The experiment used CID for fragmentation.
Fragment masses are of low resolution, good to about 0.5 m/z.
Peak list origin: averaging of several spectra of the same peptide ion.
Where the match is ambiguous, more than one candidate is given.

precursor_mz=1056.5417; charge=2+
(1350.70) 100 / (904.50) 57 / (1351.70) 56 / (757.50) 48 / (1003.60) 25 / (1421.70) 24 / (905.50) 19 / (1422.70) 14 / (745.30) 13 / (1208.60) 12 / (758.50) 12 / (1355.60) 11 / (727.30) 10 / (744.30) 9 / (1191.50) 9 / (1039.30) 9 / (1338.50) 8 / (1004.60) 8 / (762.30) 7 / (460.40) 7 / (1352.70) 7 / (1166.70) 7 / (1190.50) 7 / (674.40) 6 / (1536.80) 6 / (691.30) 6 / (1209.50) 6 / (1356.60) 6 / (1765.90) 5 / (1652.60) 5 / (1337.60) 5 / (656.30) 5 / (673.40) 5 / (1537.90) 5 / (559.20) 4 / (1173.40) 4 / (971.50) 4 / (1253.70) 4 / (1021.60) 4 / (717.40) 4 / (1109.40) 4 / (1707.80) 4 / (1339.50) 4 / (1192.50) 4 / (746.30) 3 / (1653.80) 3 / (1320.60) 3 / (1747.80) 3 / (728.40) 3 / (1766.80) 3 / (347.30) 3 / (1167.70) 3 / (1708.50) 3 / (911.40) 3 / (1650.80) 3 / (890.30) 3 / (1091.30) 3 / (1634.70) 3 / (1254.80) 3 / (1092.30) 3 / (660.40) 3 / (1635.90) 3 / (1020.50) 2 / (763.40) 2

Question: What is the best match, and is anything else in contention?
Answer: LGYAGNDAPSYVFPTVIATR, probability 99%

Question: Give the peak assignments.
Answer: 347.30 (y3) | 460.40 (y4) | 559.20 (b6-NH3) | 660.40 (y6) | 673.40 (b7-H2O) | 674.40 (b7-NH3) | 691.30 (b7) | 744.30 (b8-H2O) | 745.30 (b8-NH3) | 746.30 (b8-NH3 isotope) | 757.50 (y7) | 758.50 (y7 isotope) | 762.30 (b8) | 763.40 (b8 isotope) | 904.50 (y8) | 905.50 (y8 isotope) | 971.50 (y18(2+)) | 1003.60 (y9) | 1004.60 (y9 isotope) | 1109.40 (b11) | 1166.70 (y10) | 1167.70 (y10 isotope) | 1190.50 (b12-H2O) | 1191.50 (b12-NH3) | 1192.50 (b12-NH3 isotope) | 1208.60 (b12) | 1209.50 (b12 isotope) | 1253.70 (y11) | 1254.80 (y11 isotope) | 1337.60 (b13-H2O) | 1338.50 (b13-NH3) | 1339.50 (b13-NH3 isotope) | 1350.70 (y12) | 1351.70 (y12 isotope) | 1355.60 (b13) | 1356.60 (b13 isotope) | 1421.70 (y13) | 1422.70 (y13 isotope) | 1536.80 (y14) | 1537.90 (y14 isotope) | 1634.70 (b16-H2O) | 1650.80 (y15) | 1707.80 (y16) | 1747.80 (b17-H2O) | 1765.90 (b17) | 1766.80 (b17 isotope)

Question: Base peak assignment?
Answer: The signal at m/z 1350.70 corresponds to y12, namely the last 12 residues (PSYVFPTVIATR), charge 1+.

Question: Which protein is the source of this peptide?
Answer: Actin-related protein 3 (act2, P32390), residues 19 to 38.

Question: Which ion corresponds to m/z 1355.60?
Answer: The signal at m/z 1355.60 is annotated b13: the first 13 residues (LGYAGNDAPSYVF), charge 1+.